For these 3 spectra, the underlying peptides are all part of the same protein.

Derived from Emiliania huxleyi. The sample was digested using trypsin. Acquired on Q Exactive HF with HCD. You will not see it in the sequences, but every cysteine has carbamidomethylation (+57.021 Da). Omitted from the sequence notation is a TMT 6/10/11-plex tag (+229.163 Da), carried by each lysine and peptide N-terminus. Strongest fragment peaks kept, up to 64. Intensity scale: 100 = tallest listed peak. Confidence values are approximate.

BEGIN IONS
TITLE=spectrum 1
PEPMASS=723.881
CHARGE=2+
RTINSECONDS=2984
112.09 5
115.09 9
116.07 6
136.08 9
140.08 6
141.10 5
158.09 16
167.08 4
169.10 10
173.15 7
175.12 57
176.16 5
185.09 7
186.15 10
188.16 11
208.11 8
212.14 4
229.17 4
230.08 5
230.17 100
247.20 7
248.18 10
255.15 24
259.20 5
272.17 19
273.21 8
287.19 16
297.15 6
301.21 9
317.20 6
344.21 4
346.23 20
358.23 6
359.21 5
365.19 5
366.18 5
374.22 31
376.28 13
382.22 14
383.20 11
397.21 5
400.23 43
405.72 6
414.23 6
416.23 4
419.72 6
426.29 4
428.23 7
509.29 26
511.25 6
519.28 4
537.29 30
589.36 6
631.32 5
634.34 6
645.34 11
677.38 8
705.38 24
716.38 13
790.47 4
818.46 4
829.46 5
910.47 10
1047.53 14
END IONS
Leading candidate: GSYPAINDQPR (confidence 0.99)
Interpreted peaks:
112.09 immonium R-17
136.08 immonium Y
141.10 PA-28 internal
158.09 y1-17
169.10 PA internal
175.12 y1
230.08 ND internal
230.17 whole tag
255.15 y2-17
259.20 a1
272.17 y2
287.19 b1
346.23 a2
374.22 b2
382.22 y3-18
383.20 y3-17
400.23 y3
509.29 a3
511.25 PAIND internal
519.28 b3-18
537.29 b3
634.34 b4
677.38 a5
705.38 b5
790.47 a6
818.46 b6
910.47 y8
1047.53 b8

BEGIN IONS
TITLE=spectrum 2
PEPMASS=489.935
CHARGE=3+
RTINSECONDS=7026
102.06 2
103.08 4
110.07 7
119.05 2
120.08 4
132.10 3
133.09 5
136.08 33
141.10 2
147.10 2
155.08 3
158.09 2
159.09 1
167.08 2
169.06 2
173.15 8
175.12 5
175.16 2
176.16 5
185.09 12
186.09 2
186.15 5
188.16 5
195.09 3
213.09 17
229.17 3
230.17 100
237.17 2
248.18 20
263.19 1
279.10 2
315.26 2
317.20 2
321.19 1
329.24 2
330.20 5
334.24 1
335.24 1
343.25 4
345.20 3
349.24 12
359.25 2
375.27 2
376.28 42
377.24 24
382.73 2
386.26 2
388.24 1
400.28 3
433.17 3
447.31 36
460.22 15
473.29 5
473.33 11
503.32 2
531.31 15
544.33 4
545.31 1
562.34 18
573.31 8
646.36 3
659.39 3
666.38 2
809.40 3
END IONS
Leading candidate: FPGYDPDAK (confidence 0.99)
Interpreted peaks:
120.08 immonium F
136.08 immonium Y
155.08 PG internal
185.09 DP-28 internal
213.09 DP internal
230.17 whole tag
279.10 YD internal
321.19 y4-18^2
330.20 y4^2
349.24 a1
359.25 y1-17
376.28 y1
377.24 b1
433.17 PGYD internal
447.31 y2
503.32 a3
531.31 b3
544.33 y3-18
545.31 y3-17
562.34 y3
659.39 y4
809.40 b5

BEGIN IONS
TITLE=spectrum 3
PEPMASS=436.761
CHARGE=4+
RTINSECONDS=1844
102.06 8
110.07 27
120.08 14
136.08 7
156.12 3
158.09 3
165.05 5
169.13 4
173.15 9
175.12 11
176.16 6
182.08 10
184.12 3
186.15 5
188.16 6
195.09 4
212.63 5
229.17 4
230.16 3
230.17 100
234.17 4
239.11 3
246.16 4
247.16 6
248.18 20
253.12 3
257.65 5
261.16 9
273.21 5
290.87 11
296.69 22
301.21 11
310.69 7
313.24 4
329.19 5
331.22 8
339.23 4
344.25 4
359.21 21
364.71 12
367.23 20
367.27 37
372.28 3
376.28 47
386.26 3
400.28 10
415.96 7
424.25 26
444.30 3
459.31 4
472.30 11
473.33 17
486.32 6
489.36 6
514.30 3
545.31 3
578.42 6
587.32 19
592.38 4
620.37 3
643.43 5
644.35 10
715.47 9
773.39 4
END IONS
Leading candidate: ELDGETHKK (confidence 0.99)
Interpreted peaks:
102.06 immonium E
110.07 immonium H
230.17 whole tag
290.87 y3^3
331.22 a1
359.21 b1
367.27 y2^2
376.28 y1
444.30 a2
472.30 b2
486.32 y4^2
587.32 b3
644.35 b4
773.39 b5

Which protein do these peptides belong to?
Large ribosomal subunit protein uL18 C-terminal eukaryotes domain-containing protein (EMIHUDRAFT_434648, R1D1T8).

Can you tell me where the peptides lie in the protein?
FPGYDPDAK (179-187), ELDGETHKK (188-196), GSYPAINDQPR (259-269).

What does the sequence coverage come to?
Covered residues: 29/304 (10%).